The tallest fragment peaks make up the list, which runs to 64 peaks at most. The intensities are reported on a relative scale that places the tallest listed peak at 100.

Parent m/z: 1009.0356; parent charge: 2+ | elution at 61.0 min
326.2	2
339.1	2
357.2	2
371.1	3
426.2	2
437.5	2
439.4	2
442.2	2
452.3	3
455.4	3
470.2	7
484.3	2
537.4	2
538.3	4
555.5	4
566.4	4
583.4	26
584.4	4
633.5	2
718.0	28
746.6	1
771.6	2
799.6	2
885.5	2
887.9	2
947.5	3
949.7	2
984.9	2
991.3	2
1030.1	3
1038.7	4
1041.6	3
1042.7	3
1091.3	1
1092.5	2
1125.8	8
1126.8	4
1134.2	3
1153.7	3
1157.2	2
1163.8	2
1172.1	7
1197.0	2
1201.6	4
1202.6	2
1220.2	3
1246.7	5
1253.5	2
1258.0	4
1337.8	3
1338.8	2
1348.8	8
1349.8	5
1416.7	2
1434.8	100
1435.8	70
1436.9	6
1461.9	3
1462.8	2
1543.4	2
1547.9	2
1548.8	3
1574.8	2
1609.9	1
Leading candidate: IEQVLPPDPSAVTFFQTK
Reliability: fairly confident, 90%
PTMs: none | Molecular formula: C94H145N21O28 | Calculated mass: 2016.0568 Da | Mass error: -0.1 ppm | Intensity explained: 70% | From protein: Uncharacterized protein (Tb11.01.6620, Q381T7) | Species: Trypanosoma brucei | Residues whose order the peaks leave open: I1-Q3, P7-D8, P9-V12, T13-K18
Identified fragments: 1434.8: y13 | 1435.8: y13 iso1 | 718.0: y13++ | 583.4: b5 | 1125.8: y10 | 470.2: b4 | 1246.7: b12 | 584.4: b5 iso1 | 1126.8: y10 iso1 | 566.4: b5-NH3 | 555.5: a5 | 371.1: b3 | 1337.8: y12 | 452.3: b4-H2O | 1548.8: y14 iso1 | 1547.9: y14 | 771.6: y6 | 1338.8: y12 iso1

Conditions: Material from Trypanosoma brucei brucei TREU927 was analysed. The sample: strain: TREU927; material: affinity-purified mitoribosomal small subunit assembly intermediate. The protease used was trypsin. Measured on LTQ Orbitrap Elite. The fragment scans are low resolution (about ±0.5 m/z).